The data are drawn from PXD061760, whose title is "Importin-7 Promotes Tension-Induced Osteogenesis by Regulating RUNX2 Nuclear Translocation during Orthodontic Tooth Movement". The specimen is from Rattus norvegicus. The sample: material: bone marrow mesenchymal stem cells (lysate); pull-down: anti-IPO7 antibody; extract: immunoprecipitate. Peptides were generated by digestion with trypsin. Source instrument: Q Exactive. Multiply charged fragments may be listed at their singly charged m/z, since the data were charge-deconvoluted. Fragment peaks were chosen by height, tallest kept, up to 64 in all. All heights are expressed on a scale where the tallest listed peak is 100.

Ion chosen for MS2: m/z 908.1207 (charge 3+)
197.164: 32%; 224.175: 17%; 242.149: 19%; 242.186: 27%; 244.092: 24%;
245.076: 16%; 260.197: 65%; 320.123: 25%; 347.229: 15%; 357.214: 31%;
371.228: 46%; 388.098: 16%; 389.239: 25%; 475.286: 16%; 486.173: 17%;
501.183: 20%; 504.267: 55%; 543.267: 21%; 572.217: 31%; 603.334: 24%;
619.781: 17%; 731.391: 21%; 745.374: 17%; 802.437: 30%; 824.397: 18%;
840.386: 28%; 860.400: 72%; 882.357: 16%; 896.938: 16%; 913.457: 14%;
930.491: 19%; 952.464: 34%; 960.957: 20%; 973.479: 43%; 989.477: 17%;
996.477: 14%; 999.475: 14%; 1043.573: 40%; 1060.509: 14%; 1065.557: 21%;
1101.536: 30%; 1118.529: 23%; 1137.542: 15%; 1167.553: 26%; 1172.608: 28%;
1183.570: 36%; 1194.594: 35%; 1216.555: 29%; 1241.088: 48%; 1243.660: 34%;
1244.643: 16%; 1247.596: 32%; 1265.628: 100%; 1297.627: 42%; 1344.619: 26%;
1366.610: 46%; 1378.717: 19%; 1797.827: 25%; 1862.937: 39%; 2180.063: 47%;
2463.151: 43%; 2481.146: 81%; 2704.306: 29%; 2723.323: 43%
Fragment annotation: b2-H2O at 224.175, int(LQ) at 242.149, b2 at 242.186, int(QD) at 244.092, int(DE) at 245.076, y2 at 260.197, b3 at 357.214, y3-H2O at 371.228, y3 at 389.239, y4 at 504.267, b5 at 543.267, y5 at 603.334, y6 at 731.391, b7 at 745.374, y7 at 802.437, b15++ at 840.386, b8 at 860.400, b16++ at 896.938, y8-NH3 at 913.457, y8 at 930.491, b17-NH3++ at 952.464, b17++ at 960.957, b9 at 973.479, y17++ at 989.477, b18++ at 996.477, y9 at 1043.573, b19++ at 1060.509, b10 at 1101.536, b21++ at 1167.553, y21++ at 1183.570, y10 at 1194.594, b11 at 1216.555, y22++ at 1241.088, y11 at 1265.628, y23++ at 1297.627, b12 at 1344.619, y12 at 1378.717, y16 at 1862.937, y19 at 2180.063, b22 at 2463.151, y22 at 2481.146
Proposed peptide: KLDGETTDLQDQIAELQAQVDELK plus a sodium ion in place of a proton (+21.982 Da), site not determined (90%)
Neutral mass: 2721.340 Da